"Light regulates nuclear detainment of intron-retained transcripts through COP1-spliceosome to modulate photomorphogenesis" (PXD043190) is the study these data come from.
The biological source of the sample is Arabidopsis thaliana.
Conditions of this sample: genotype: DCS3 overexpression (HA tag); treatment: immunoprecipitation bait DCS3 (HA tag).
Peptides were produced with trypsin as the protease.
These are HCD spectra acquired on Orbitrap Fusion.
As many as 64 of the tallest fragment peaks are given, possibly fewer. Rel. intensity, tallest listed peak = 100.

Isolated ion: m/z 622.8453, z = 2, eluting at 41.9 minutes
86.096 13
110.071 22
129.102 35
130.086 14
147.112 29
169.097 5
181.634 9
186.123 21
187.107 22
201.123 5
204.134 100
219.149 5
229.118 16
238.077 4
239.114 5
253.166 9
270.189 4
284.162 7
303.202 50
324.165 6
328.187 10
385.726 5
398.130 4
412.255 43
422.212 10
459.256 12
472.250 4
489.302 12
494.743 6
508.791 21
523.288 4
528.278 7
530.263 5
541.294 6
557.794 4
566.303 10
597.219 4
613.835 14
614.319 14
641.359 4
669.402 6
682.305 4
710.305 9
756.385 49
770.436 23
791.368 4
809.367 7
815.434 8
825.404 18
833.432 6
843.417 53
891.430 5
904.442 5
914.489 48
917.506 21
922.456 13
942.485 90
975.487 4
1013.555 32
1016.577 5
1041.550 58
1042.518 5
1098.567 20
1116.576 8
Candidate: LREEIDSVVGK [70%]; or IREEIDSVVGK [30%]
These differ only by I and L, which have the same mass.
Observed mass: 1243.676 Da
Ion assignments (top candidate):
147.112,y1+
204.134,y2+
303.202,y3+
489.302,y5+
975.487,y9+
566.303,y10++
270.189,b2+
528.278,b4+
641.359,b5+
756.385,b6+
843.417,b7+
422.212,b7++
942.485,b8+
1041.550,b9+
1098.567,b10+
129.102,y1-H2O+
130.086,y1-NH3+
186.123,y2-H2O+
187.107,y2-NH3+
557.794,y10-NH3++
253.166,b2-NH3+
825.404,b7-H2O+
914.489,a8+
1013.555,a9+
613.835,precursor-H2O++
201.123,int(ID-CO)
229.118,int(ID)
86.096,imm(L/I)